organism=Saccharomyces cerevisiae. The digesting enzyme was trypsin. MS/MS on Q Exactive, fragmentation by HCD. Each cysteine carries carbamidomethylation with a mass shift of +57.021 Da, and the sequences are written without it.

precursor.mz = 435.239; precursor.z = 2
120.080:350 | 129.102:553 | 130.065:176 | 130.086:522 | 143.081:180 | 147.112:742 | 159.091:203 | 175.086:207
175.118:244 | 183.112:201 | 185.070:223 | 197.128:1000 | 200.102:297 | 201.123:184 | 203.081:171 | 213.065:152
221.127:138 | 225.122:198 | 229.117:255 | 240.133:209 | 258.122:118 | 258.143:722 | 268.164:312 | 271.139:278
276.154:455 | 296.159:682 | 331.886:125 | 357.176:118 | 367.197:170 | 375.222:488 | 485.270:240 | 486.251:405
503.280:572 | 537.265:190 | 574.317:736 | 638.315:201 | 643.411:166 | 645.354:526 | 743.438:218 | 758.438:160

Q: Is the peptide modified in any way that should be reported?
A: Yes. The peptide carries the following: cyclisation to pyroglutamate on the N-terminus.

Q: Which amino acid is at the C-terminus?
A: Lysine, written K.

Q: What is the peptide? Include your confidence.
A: [Gln->pyro-Glu]-QLAAQVEK
P(correct): 99%

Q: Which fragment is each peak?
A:
mz,ion
147.112,y_1
276.154,y_2
375.222,y_3
503.280,y_4
574.317,y_5
645.354,y_6
758.438,y_7
225.122,b_2
296.159,b_3
367.197,b_4
129.102,y_1-H2O
130.086,y_1-NH3
258.143,y_2-H2O
485.270,y_4-H2O
486.251,y_4-NH3
197.128,a_2
268.164,a_3
143.081,int(AA)
200.102,int(AQ)
201.123,int(VE-CO)
229.117,int(VE)
271.139,int(AAQ)
357.176,int(QVE)

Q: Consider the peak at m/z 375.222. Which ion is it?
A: The ion y_3 accounts for m/z 375.222: the last 3 residues (VEK), charge 1+.